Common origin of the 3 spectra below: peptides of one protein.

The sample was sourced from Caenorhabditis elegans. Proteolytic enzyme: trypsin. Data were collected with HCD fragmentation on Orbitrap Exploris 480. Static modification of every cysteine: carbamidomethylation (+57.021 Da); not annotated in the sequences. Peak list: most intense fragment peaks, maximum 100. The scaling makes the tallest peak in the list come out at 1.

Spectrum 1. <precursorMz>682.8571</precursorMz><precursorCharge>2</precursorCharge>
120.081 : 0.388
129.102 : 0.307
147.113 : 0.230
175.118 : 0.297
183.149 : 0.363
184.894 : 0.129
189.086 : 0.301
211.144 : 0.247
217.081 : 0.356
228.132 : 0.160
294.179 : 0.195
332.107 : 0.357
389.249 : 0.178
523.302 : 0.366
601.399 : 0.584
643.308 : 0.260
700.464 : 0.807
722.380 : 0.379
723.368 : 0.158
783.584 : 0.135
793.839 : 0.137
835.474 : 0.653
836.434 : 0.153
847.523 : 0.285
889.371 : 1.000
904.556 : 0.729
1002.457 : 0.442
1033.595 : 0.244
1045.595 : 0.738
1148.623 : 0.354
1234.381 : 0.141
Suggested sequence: TDDEGFVTLVLR
Match probability: 0.99
Other contenders: none found
Identified fragments: y1 (175.118), y5 (601.399), y6 (700.464), y8 (904.556), y9 (1033.595), y10 (1148.623), b2 (217.081), b3 (332.107), a2 (189.086), imm. F (120.081)

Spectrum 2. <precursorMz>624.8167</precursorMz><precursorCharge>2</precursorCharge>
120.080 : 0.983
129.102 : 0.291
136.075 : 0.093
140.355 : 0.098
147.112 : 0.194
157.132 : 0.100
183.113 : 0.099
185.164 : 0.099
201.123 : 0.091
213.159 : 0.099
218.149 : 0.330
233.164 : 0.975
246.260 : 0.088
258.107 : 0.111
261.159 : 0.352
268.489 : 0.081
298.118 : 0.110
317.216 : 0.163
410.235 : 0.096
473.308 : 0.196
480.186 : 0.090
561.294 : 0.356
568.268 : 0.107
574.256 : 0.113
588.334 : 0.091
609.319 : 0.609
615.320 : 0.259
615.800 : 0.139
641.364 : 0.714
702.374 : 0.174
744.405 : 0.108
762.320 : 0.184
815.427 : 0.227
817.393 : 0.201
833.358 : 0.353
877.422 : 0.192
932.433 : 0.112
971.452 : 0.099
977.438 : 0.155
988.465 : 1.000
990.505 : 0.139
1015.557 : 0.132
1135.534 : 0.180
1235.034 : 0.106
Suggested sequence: LFGNDNDGVVAK
Match probability: 0.99
Other contenders: none found
Identified fragments: y1 (147.112), y2 (218.149), y3 (317.216), y5 (473.308), y6 (588.334), y7 (702.374), y8 (817.393), y10 (988.465), y11 (1135.534), y11^2 (568.268), b2 (261.159), y1-18 (129.102), y2-17 (201.123), a2 (233.164), precursor-18^2 (615.800), imm. F (120.080)

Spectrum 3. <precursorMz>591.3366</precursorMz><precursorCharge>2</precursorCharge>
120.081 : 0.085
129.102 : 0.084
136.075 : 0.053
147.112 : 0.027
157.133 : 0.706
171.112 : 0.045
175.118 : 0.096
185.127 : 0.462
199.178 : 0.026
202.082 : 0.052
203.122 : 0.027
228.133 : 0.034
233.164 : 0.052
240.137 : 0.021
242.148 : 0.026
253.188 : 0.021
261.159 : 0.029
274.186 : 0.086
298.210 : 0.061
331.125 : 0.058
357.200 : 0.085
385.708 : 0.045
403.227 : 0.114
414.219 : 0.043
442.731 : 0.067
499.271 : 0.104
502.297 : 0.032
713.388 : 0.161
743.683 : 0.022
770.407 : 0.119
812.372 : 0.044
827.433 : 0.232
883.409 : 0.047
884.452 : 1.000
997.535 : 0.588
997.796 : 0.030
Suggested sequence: AILGGGPNVEVR
Match probability: 0.99
Other contenders: none found
Identified fragments: y1 (175.118), y2 (274.186), y3 (403.227), y4 (502.297), y6 (713.388), y6^2 (357.200), y7 (770.407), y7^2 (385.708), y8 (827.433), y8^2 (414.219), y9 (884.452), y9^2 (442.731), y10 (997.535), y10^2 (499.271), b2 (185.127), b3 (298.210), a2 (157.133), internal LG (171.112), internal LGG (228.133)

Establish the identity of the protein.
Nucleoporin Nup54 alpha-helical domain-containing protein (npp-1, Q9U3B9).

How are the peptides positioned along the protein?
LFGNDNDGVVAK (267-278), TDDEGFVTLVLR (324-335), AILGGGPNVEVR (356-367).

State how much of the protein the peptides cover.
36/639 residues (6%).